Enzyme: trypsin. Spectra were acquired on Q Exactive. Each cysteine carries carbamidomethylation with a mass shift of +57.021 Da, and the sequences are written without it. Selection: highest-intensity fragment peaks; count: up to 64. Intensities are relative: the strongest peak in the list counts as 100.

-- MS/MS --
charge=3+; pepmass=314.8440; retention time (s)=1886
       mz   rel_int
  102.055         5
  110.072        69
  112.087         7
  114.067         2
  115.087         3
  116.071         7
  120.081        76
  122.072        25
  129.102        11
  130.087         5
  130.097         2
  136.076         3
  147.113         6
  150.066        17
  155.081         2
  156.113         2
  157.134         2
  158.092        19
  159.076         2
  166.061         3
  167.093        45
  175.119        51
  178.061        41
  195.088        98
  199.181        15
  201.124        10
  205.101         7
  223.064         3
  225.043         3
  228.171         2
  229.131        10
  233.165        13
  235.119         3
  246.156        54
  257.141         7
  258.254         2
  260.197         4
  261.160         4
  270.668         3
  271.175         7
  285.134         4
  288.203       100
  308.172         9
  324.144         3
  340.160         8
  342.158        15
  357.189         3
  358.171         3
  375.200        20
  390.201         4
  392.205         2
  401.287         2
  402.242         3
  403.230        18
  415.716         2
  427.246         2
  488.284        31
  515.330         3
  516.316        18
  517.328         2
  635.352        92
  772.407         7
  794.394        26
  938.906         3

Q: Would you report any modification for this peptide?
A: Nope.

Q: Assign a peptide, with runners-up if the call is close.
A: IGHFIEAR (confidence 99%)

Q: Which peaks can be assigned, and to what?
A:
| m/z | ion |
|---|---|
| 175.12 | y1 |
| 246.16 | y2 |
| 375.20 | y3 |
| 488.28 | y4 |
| 635.35 | y5 |
| 772.41 | y6 |
| 308.17 | b3 |
| 158.09 | y1-17 |
| 229.13 | y2-17 |
| 357.19 | y3-18 |
| 358.17 | y3-17 |
| 167.09 | internal-GH-28 |
| 195.09 | internal-GH |
| 233.17 | internal-FI-28 |
| 257.14 | internal-HF-28 |
| 261.16 | internal-FI |
| 285.13 | internal-HF |
| 342.16 | internal-GHF |
| 390.20 | internal-FIE |
| 102.06 | Imm-E |
| 110.07 | Imm-H |
| 112.09 | Imm-R-17 |
| 120.08 | Imm-F |

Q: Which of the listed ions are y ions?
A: y1, y2, y3, y4, y5 and y6.

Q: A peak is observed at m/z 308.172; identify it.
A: What appears at m/z 308.172 is b3, namely the first 3 residues (IGH), charge 1+.

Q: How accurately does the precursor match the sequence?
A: From the calculated m/z, 314.8434, an error of +2.0 ppm follows.

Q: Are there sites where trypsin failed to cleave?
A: None were missed.